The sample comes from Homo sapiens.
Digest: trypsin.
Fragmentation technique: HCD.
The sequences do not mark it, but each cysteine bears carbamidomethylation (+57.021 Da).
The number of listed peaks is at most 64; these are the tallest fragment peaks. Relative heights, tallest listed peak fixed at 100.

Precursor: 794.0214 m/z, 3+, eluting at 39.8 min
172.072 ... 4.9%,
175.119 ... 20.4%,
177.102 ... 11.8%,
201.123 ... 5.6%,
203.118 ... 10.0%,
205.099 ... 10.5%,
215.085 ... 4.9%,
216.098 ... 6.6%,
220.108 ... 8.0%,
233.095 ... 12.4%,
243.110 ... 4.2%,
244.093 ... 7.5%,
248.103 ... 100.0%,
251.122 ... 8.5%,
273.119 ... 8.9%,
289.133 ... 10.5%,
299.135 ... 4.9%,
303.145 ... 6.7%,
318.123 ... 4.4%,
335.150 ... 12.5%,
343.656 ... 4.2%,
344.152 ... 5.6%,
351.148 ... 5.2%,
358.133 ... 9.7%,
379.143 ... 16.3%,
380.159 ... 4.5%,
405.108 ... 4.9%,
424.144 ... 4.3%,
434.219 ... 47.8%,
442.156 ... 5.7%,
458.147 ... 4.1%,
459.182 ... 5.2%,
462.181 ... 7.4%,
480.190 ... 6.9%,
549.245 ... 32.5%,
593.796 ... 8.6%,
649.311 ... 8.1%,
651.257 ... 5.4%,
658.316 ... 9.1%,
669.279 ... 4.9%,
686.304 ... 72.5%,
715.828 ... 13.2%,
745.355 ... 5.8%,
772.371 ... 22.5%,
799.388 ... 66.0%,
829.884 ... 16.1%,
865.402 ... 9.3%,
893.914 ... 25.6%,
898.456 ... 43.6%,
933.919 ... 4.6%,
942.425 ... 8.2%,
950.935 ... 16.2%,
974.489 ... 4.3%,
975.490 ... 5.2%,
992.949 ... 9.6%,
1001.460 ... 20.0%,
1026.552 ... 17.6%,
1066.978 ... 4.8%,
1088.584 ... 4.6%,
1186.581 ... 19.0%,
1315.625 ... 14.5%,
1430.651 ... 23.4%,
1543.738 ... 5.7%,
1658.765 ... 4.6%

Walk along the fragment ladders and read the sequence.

Neutral precursor mass: 2379.042 Da, from m/z 794.0214 at charge 3+.

y series, C-terminal residue first, counted from water plus a proton (19.018):
y1 175.119: +156.101 = R
y2 335.150: +160.031 = C(+57.02)
y3 434.219: +99.069 = V
y4 549.245: +115.026 = D
y5 686.304: +137.059 = H
y6 799.388: +113.084 = L/I
y7 898.456: +99.068 = V
y8 1026.552: +128.096 = K
y9 1186.581: +160.029 = C(+57.02)
y10 1315.625: +129.044 = E
y11 1430.651: +115.026 = D
y12 1543.738: +113.087 = L/I
y13 1658.765: +115.027 = D
Last y ion to whole peptide (MH+): 721.28 = unidentified residues

b series, N-terminal end first, starting from the mass of a proton (1.007):
b ion 248.103: +247.096 = unidentified residues
b ion 379.143: +131.040 = M
b ion 480.190: +101.047 = T
b ion 651.257: +171.067 = a gap (could be G + N, in either order)

Given the precursor mass, the b ion at 651.257 and the y ion at 1658.765 break bonds that are 71.03 apart: A

Combined: [247.096]MT[171.067]ADLDECKVLHDVCR. These steps give only the mass of each gap. L stands for leucine or isoleucine, which have the same mass.

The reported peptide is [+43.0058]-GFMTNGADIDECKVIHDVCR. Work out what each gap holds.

[+43.0058]-GF weighs 247.096, for the gap of 247.096.
NG weighs 171.064, for the gap of 171.067.
The peptide's calculated mass is 2379.041 Da.

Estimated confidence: secure
Peak annotations:
m/z 172.072: int NG
m/z 175.119: y1
m/z 205.099: int MT-CO
m/z 215.085: int MT-H2O
m/z 216.098: int TN
m/z 220.108: a2
m/z 233.095: int MT
m/z 243.110: int NGA
m/z 244.093: int GAD
m/z 248.103: b2
m/z 273.119: int TNG
m/z 289.133: int CK
m/z 318.123: y2-NH3
m/z 335.150: y2
m/z 343.656: y5++
m/z 351.148: a3
m/z 358.133: int NGAD
m/z 379.143: b3
m/z 405.108: int DEC
m/z 434.219: y3
m/z 462.181: b4-H2O
m/z 480.190: b4
m/z 549.245: y4
m/z 593.796: y9++
m/z 649.311: y10-H2O++
m/z 651.257: b6
m/z 658.316: y10++
m/z 669.279: y5-NH3
m/z 686.304: y5
m/z 715.828: y11++
m/z 772.371: y12++
m/z 799.388: y6
m/z 829.884: y13++
m/z 865.402: y14++
m/z 893.914: y15++
m/z 898.456: y7
m/z 942.425: y16-NH3++
m/z 950.935: y16++
m/z 992.949: y17-NH3++
m/z 1001.460: y17++
m/z 1026.552: y8
m/z 1066.978: y18++
m/z 1186.581: y9
m/z 1315.625: y10
m/z 1430.651: y11
m/z 1543.738: y12
m/z 1658.765: y13